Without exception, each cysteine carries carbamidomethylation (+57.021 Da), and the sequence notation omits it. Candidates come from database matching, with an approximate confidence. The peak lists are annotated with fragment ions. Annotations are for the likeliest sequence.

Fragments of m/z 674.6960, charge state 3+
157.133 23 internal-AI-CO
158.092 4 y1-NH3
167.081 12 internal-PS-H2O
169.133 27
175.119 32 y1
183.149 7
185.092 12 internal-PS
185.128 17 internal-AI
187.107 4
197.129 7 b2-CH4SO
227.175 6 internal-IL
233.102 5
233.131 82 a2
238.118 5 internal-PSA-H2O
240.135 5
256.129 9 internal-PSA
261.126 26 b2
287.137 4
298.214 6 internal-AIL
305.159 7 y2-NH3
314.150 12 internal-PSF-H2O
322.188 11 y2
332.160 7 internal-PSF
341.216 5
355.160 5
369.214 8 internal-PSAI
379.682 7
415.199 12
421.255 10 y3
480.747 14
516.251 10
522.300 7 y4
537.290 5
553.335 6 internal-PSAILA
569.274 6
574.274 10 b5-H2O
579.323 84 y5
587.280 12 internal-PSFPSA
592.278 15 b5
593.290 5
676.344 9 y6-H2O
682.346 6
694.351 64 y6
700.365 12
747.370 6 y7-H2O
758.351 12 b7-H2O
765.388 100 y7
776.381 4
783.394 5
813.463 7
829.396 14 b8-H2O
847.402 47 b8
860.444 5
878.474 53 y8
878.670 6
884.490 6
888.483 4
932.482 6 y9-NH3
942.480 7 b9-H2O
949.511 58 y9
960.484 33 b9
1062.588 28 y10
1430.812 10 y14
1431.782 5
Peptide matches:
  M(ox)LPSFPSAILALADGTVFR, probability 99%
Mods: oxidation on M1; Calculated monoisotopic mass: 2021.0656 Da; Error: +0.3 ppm; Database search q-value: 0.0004; Protein's organism: Cupriavidus metallidurans; Neutral mass: 2021.066 Da; Order not shown by the fragments: M1-L2, P3-F5, P6-A8

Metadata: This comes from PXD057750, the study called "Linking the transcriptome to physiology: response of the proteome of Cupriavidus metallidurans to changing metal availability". Sample species: Cupriavidus metallidurans CH34. Conditions of this sample: medium: Tris-buffered mineral salt medium with sodium gluconate. Protease used: trypsin. For these measurements the instrument was Orbitrap Exploris 480 and fragmentation was done by HCD.